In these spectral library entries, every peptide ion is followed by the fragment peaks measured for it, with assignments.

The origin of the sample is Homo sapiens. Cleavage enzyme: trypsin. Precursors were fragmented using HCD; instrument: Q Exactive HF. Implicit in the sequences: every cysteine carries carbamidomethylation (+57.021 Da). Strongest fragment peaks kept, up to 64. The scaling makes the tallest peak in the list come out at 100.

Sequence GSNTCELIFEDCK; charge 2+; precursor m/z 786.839
1. 120.081 [10] "F immonium"
2. 129.102 [24] "y1-H2O"
3. 130.086 [7] "y1-NH3"
4. 133.043 [4] "C(cam) immonium"
5. 136.076 [8]
6. 145.061 [5] "b2"
7. 147.113 [14] "y1"
8. 160.043 [13]
9. 171.077 [5]
10. 173.129 [3]
11. 175.119 [8]
12. 176.020 [13]
13. 178.044 [4]
14. 178.053 [100]
15. 185.165 [4]
16. 188.103 [5]
17. 198.087 [4]
18. 201.124 [3]
19. 206.046 [4]
20. 206.056 [5]
21. 210.025 [41]
22. 212.021 [5]
23. 212.041 [4]
24. 213.087 [4]
25. 213.160 [4]
26. 216.098 [8]
27. 231.973 [4]
28. 260.041 [6]
29. 262.057 [4]
30. 265.960 [6]
31. 278.051 [4]
32. 289.133 [4] "y2-H2O"
33. 290.081 [4]
34. 304.003 [7]
35. 304.025 [3]
36. 307.143 [38] "y2"
37. 315.130 [5]
38. 327.130 [4]
39. 342.141 [5] "b4-H2O"
40. 360.151 [8] "b4"
41. 403.164 [7] "int. CEL"
42. 415.164 [6]
43. 422.171 [20] "y3"
44. 474.937 [5]
45. 500.995 [6]
46. 502.173 [4] "b5-H2O"
47. 516.250 [4] "int. CELI"
48. 530.762 [4]
49. 533.200 [6] "y4-H2O"
50. 551.212 [14] "y4"
51. 636.995 [5]
52. 698.281 [50] "y5"
53. 744.297 [4] "b7-H2O"
54. 811.365 [20] "y6"
55. 923.457 [7]
56. 924.450 [17] "y7"
57. 1033.472 [3]
58. 1034.470 [4]
59. 1035.475 [5] "y8-H2O"
60. 1053.490 [12] "y8"
61. 1060.512 [7]
62. 1207.587 [7]
63. 1213.523 [11] "y9"
64. 1314.565 [5] "y10"
Assignment confidence: 99%